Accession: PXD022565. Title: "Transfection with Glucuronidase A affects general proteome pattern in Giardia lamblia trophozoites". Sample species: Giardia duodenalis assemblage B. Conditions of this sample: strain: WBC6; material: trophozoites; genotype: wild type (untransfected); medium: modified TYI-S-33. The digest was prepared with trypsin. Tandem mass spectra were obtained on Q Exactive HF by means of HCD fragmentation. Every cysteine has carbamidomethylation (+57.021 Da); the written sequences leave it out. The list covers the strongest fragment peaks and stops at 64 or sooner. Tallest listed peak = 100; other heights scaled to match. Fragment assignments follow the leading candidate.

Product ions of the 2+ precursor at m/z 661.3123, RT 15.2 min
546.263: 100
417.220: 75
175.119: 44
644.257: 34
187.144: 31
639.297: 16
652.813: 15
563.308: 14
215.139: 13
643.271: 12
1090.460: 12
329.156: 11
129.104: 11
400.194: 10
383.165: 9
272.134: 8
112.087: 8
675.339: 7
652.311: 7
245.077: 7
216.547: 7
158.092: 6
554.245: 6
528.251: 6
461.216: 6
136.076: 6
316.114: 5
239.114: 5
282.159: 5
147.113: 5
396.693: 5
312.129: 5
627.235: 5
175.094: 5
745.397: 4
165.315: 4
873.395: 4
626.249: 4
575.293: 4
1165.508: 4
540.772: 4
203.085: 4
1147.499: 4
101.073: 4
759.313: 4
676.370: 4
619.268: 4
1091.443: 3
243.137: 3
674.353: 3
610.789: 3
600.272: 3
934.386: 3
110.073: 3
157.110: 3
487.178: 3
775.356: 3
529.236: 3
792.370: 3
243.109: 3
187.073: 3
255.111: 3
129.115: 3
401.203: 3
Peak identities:
  175.12 y1
  187.14 a2
  563.31 y4
  215.14 b2
  1090.46 y9-NH3
  112.09 immonium R-NH3
  652.31 precursor-H2O(2+)
  158.09 y1-NH3
  554.25 y9(2+)
  461.22 y7(2+)
  316.11 int. GEE
  396.69 y6(2+)
  1147.50 b10
  759.31 b7
  610.79 y10(2+)
  157.11 y1-H2O
  775.36 y6-NH3
  792.37 y6
  129.12 immonium R
  401.20 b4
Putative peptide: TLGEENDTMRR
Confidence: 99%
Molecular formula: C51H88N18O21S
Precursor mass error: +0.6 ppm
Intensity explained: 29%
Cleavages seen: 6 of 10
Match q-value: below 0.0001
Order not shown by the fragments: G3-E4, N6-D7, T8-R10